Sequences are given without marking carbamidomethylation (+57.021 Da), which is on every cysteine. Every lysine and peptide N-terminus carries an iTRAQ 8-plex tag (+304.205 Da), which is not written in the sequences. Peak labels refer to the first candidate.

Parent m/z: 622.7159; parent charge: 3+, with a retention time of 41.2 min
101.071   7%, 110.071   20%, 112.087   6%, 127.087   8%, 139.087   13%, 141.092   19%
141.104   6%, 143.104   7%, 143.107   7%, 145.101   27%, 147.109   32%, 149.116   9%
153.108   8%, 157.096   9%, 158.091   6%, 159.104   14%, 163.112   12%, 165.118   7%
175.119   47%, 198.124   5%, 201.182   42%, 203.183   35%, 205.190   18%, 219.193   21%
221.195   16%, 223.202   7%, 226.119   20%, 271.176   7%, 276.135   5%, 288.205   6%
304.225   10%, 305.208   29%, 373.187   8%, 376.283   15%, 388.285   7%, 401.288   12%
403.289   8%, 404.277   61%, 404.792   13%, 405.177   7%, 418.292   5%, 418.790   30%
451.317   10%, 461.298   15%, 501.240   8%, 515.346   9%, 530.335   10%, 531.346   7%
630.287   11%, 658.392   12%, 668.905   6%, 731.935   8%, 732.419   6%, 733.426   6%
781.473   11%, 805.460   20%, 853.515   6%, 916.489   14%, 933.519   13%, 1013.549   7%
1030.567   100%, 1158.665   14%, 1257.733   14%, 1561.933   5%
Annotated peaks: y1 +R = 175.119 | y2 +L = 288.205 | y3 +I = 401.288 | y4 +E = 530.335 | y5 +Q = 658.392 | y6 +F = 805.460 | y7 +Q = 933.519 | y8 +P = 1030.567 | y9++ +K = 731.935 | b1 +V = 404.277 | b2++ +K = 418.790 | b4++ +PQ = 531.346 | b6++ +FQ = 668.905 | b7++ +E = 733.426 | y1-NH3 = 158.091 | y2-NH3 = 271.176 | y7-NH3 = 916.489 | y8-NH3 = 1013.549 | b8-NH3 = 1561.933 | b8-NH3++ = 781.473 | a1 = 376.283 | int PQ-CO = 198.124 | int PQ = 226.119 | int QF = 276.135 | int PQF = 373.187 | int FQE = 405.177 | int PQFQE = 630.287 | Imm-Q = 101.071 | Imm-R-NH3 = 112.087
Best candidate: VKPQFQEILR
Certainty: almost certain, 99%
Theoretical neutral mass: 1865.1348 Da
Error: -4.8 ppm
Intensity explained: 49%
Bonds covered: 9 of 9
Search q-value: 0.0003
Protein: RAB11 binding and LisH domain, coiled-coil and HEAT repeat containing (RELCH, A0A8C2QZ89)
Position in protein: 923-932
Taxon: Capra hircus
Observed mass: 1865.126 Da

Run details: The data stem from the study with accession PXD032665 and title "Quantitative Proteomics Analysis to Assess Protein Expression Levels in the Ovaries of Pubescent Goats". The sample is from Capra hircus. Sample conditions: strain: Anhui white goat; material: ovary; itraq mix: prepubertal and pubertal ovaries. Digestion protease: trypsin. MS instrument: Q Exactive HF.